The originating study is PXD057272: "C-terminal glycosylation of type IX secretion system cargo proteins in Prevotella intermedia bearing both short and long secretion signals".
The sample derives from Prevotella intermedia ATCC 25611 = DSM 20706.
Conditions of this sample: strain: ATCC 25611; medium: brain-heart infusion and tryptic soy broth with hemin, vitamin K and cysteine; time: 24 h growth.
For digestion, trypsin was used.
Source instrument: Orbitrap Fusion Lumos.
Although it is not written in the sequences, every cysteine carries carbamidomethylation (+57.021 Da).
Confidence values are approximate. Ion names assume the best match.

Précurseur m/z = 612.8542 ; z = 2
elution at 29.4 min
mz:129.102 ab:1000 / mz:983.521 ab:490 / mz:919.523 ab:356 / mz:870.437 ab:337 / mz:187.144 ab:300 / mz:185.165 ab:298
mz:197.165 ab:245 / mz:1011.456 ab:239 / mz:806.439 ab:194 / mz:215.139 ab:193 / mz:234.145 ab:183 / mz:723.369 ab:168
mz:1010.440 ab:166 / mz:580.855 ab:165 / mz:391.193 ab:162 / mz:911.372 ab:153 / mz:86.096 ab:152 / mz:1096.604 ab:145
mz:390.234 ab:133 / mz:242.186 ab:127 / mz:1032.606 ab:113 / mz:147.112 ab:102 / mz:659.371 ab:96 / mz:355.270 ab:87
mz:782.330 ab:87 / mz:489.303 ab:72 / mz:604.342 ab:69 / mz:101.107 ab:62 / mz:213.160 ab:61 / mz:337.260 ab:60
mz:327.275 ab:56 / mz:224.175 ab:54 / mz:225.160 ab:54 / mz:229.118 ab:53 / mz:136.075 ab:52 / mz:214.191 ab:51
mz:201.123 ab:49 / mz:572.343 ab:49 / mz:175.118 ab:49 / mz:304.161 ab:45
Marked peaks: y1-H2O at 129.10; y9 at 983.52; y9-CH4SO at 919.52; y8 at 870.44; y8-CH4SO at 806.44; y2 at 234.15; y7 at 723.37; precursor-CH4SO^2 at 580.86; Imm-L/I at 86.10; y10 at 1096.60; y4 at 390.23; b2 at 242.19; y10-CH4SO at 1032.61; y1 at 147.11; y7-CH4SO at 659.37; b3 at 355.27; y5 at 489.30; precursor-NH3^2 at 604.34; a1 at 101.11; b3-H2O at 337.26; a3 at 327.28; b2-H2O at 224.18; b2-NH3 at 225.16; a2 at 214.19; b5-NH3 at 572.34
Rank 1: KIIFSM[Oxidation]VGVSK (0.99)
PTMs: oxidation on M6 | Bonds covered: 8 of 10 | From protein: Energy-dependent translational throttle protein EttA (ettA, A0A246EX97) | Residues: 8-18 | Taxon: Prevotella intermedia